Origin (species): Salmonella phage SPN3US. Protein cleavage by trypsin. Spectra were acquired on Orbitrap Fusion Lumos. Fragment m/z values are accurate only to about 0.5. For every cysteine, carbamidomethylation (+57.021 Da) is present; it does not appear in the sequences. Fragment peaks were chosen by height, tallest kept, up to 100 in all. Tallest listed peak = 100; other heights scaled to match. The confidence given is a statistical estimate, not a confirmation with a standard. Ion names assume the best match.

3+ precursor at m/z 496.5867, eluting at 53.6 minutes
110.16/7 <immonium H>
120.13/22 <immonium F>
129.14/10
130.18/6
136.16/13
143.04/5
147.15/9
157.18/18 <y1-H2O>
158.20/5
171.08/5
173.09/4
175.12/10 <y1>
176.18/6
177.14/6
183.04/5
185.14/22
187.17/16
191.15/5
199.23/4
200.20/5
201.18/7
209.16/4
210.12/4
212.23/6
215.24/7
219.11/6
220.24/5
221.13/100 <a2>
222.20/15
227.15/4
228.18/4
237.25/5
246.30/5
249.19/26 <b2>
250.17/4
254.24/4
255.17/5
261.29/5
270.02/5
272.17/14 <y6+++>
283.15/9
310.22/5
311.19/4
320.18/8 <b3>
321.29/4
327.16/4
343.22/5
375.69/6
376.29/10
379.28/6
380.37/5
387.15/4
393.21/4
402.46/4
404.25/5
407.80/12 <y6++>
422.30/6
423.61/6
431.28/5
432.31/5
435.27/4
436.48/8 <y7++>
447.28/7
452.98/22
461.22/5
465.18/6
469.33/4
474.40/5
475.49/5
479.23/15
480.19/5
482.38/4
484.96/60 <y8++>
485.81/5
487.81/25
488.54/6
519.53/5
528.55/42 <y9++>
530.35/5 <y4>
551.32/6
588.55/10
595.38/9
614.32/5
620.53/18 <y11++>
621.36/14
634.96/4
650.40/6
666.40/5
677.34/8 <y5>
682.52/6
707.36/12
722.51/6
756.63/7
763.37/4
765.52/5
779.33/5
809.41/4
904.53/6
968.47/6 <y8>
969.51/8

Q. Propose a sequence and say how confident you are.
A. TFAISPGHM[Oxidation]NQLR
ID confidence: 0.99

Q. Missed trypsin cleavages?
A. No missed cleavages.